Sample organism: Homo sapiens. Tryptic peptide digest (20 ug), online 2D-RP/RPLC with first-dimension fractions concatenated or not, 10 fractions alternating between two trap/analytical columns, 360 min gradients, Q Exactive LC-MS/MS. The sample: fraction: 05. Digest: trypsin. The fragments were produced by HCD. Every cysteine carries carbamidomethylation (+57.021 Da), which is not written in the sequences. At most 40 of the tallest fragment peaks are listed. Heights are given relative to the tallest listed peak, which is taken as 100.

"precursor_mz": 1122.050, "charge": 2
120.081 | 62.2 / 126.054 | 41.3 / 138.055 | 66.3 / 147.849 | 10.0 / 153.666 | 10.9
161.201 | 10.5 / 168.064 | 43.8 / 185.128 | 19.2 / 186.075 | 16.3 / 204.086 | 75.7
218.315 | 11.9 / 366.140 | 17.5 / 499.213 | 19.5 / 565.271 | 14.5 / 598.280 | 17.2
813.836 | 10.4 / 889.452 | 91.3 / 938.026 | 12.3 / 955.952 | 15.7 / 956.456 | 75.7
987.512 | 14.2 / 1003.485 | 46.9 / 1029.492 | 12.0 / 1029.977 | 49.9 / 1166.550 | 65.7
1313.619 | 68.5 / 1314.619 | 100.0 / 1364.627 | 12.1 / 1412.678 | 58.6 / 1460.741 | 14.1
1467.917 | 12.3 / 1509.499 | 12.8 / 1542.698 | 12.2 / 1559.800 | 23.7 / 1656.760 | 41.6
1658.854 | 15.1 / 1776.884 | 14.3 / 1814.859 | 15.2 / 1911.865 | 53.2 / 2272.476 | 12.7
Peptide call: IAFPSAN[Deamidated]EVFYNPVQEFNR
Estimated probability: 0.70
Also possible: IAFPSANEVFYNPVQEFNR picked at isotope +1 - 0.20
Precursor neutral mass: 2242.085 Da
Fragment matches (top candidate):
120.081 | 62.2 "Imm-F" / 126.054 | 41.3 "none" / 138.055 | 66.3 "none" / 147.849 | 10.0 "none" / 153.666 | 10.9 "none"
161.201 | 10.5 "none" / 168.064 | 43.8 "none" / 185.128 | 19.2 "b2" / 186.075 | 16.3 "none" / 204.086 | 75.7 "none"
218.315 | 11.9 "none" / 366.140 | 17.5 "none" / 499.213 | 19.5 "none" / 565.271 | 14.5 "y4" / 598.280 | 17.2 "none"
813.836 | 10.4 "none" / 889.452 | 91.3 "y7" / 938.026 | 12.3 "none" / 955.952 | 15.7 "none" / 956.456 | 75.7 "y16(2+)"
987.512 | 14.2 "none" / 1003.485 | 46.9 "y8" / 1029.492 | 12.0 "none" / 1029.977 | 49.9 "y17(2+)" / 1166.550 | 65.7 "y9"
1313.619 | 68.5 "y10" / 1314.619 | 100.0 "y10+i" / 1364.627 | 12.1 "none" / 1412.678 | 58.6 "y11" / 1460.741 | 14.1 "none"
1467.917 | 12.3 "none" / 1509.499 | 12.8 "none" / 1542.698 | 12.2 "none" / 1559.800 | 23.7 "none" / 1656.760 | 41.6 "y13"
1658.854 | 15.1 "none" / 1776.884 | 14.3 "none" / 1814.859 | 15.2 "y15" / 1911.865 | 53.2 "y16" / 2272.476 | 12.7 "none"